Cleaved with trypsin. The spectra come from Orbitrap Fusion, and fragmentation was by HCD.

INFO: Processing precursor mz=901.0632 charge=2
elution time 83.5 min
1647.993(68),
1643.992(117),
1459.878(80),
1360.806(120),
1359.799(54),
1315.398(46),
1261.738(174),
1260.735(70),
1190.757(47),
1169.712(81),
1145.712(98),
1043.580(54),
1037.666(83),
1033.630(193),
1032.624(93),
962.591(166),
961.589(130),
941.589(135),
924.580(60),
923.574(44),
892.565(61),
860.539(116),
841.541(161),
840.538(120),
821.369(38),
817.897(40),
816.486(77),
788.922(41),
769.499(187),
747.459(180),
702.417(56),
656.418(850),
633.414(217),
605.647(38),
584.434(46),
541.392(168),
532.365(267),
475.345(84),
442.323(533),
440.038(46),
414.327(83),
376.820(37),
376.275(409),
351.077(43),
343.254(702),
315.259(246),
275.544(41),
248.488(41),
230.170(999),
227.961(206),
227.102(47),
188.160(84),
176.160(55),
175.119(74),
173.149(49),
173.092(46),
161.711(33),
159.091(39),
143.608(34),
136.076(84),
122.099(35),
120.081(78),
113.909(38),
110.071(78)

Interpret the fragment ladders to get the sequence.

The precursor ion at m/z 901.0632 carries charge 2+, so its neutral mass is 1800.112 Da.

Reading from the C-terminal end, the y series starts at water plus a proton (19.018):
y1 376.275: +357.257 = K(+229.16)
y2 475.345: +99.070 = V
y3 532.365: +57.020 = G
y4 633.414: +101.049 = T
y5 747.459: +114.045 = N
y6 860.539: +113.080 = L/I
y7 961.589: +101.050 = T
y8 1032.624: +71.035 = A
y9 1145.712: +113.088 = L/I
y10 1260.735: +115.023 = D
y11 1359.799: +99.064 = V
Gap from the last y ion to MH+: 441.32 = possibly L/I + V, after taking off the terminal +229.16

The b-ion series, read from the N-terminus, with a start of 1.007 (one proton):
b1 343.254: +342.247 = L/I with the terminal +229.16
b2 442.323: +99.069 = V
b3 541.392: +99.069 = V
b4 656.418: +115.026 = D
b5 769.499: +113.081 = L/I
b6 840.538: +71.039 = A
b7 941.589: +101.051 = T

We match the spectrum to (+229.16)-LVVDIATLNTGVK(+229.16), calculated mass 1800.113 Da. Telling L from I takes more than these masses.

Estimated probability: 99%
Labelled peaks: 376.275 = y1 +K(+229.16), 475.345 = y2 +V, 532.365 = y3 +G, 633.414 = y4 +T, 747.459 = y5 +N, 860.539 = y6 +L, 961.589 = y7 +T, 1032.624 = y8 +A, 1145.712 = y9 +I, 1260.735 = y10 +D, 1359.799 = y11 +V, 343.254 = b1 +(+229.16)-L, 442.323 = b2 +V, 541.392 = b3 +V, 656.418 = b4 +D, 769.499 = b5 +I, 840.538 = b6 +A, 941.589 = b7 +T, 923.574 = b7-H2O, 315.259 = a1, 414.327 = a2, 173.092 = internal AT, 230.170 = cleaved tag